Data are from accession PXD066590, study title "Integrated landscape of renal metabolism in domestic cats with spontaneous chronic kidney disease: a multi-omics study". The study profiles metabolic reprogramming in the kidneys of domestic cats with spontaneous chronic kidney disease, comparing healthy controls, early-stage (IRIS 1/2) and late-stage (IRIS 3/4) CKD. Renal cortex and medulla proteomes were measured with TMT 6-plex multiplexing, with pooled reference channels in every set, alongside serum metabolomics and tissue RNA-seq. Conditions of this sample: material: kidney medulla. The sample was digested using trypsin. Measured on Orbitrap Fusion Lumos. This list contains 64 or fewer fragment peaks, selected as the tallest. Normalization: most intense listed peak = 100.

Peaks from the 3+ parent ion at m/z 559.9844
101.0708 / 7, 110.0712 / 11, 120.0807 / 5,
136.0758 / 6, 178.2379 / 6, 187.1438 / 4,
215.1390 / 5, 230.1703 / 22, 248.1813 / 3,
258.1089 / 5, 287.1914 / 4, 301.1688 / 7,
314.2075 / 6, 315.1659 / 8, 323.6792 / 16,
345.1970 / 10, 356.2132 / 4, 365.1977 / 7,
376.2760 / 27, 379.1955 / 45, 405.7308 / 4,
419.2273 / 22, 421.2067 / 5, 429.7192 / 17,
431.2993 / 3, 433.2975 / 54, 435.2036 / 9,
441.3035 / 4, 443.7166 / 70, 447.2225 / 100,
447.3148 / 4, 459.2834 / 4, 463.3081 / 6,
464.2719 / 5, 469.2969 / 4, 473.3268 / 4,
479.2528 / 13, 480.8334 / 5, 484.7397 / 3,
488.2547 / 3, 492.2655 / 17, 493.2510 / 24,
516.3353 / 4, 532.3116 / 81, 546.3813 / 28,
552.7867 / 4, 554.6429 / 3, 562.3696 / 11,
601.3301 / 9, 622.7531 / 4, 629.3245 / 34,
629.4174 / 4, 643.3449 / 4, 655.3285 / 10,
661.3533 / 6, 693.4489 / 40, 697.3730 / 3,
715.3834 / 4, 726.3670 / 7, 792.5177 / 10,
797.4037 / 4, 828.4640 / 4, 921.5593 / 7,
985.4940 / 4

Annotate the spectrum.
[(376.2760, "y(1)"), (433.2975, "y(2)"), (546.3813, "y(3)"), (693.4489, "y(4)"), (792.5177, "y(5)"), (921.5593, "y(6)"), (345.1970, "b(1)"), (492.2655, "b(2)"), (629.3245, "b(3)"), (315.1659, "b(3) 2+"), (379.1955, "b(4) 2+"), (443.7166, "b(5) 2+"), (985.4940, "b(6)"), (493.2510, "b(6) 2+"), (435.2036, "b(5)-NH3 2+"), (484.7397, "b(6)-NH3 2+"), (464.2719, "a(2)"), (601.3301, "a(3)"), (258.1089, "internal-QE"), (101.0708, "imm. Q"), (110.0712, "imm. H"), (120.0807, "imm. F"), (230.1703, "cleaved tag")]

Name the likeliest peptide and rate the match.
[+229.1629]-DFHQEVFLGK[+229.1629] [near certain]

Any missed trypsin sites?
None.